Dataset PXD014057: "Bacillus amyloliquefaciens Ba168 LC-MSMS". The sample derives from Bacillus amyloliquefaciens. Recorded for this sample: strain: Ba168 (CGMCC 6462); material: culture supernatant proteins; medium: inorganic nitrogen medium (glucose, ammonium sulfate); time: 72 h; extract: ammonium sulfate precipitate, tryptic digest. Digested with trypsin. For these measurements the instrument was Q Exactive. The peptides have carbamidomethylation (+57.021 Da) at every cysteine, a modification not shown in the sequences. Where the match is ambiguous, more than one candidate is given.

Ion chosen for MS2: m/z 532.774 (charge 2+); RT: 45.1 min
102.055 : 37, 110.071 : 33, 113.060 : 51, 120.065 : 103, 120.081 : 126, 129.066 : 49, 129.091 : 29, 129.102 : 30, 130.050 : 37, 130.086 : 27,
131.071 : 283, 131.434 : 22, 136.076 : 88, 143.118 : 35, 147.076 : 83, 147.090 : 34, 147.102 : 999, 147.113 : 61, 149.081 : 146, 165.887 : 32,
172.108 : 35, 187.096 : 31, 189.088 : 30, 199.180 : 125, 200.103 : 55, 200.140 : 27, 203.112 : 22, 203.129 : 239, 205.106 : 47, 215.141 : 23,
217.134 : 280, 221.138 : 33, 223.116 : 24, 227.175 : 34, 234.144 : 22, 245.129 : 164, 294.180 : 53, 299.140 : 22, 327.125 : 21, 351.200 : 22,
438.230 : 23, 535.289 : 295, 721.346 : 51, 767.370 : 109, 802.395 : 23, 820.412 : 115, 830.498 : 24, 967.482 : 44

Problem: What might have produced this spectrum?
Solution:
1. PFVGEPGSFK (prob. 0.99)

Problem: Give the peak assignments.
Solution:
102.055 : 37 immonium E, 110.071 : 33 n/a, 113.060 : 51 n/a, 120.065 : 103 n/a, 120.081 : 126 immonium F, 129.066 : 49 n/a, 129.091 : 29 n/a, 129.102 : 30 y1-H2O, 130.050 : 37 n/a, 130.086 : 27 y1-NH3,
131.071 : 283 n/a, 131.434 : 22 n/a, 136.076 : 88 n/a, 143.118 : 35 n/a, 147.076 : 83 n/a, 147.090 : 34 n/a, 147.102 : 999 n/a, 147.113 : 61 y1, 149.081 : 146 n/a, 165.887 : 32 n/a,
172.108 : 35 n/a, 187.096 : 31 n/a, 189.088 : 30 n/a, 199.180 : 125 n/a, 200.103 : 55 n/a, 200.140 : 27 n/a, 203.112 : 22 n/a, 203.129 : 239 n/a, 205.106 : 47 n/a, 215.141 : 23 n/a,
217.134 : 280 a2, 221.138 : 33 n/a, 223.116 : 24 n/a, 227.175 : 34 n/a, 234.144 : 22 n/a, 245.129 : 164 b2, 294.180 : 53 y2, 299.140 : 22 n/a, 327.125 : 21 n/a, 351.200 : 22 n/a,
438.230 : 23 y4, 535.289 : 295 y5, 721.346 : 51 y7, 767.370 : 109 n/a, 802.395 : 23 y8-H2O, 820.412 : 115 y8, 830.498 : 24 n/a, 967.482 : 44 y9

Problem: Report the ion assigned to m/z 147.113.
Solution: The signal at m/z 147.113 corresponds to y1, namely the last residue (K), charge 1+.

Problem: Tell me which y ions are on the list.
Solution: y1, y2, y4, y5, y7, y8 and y9.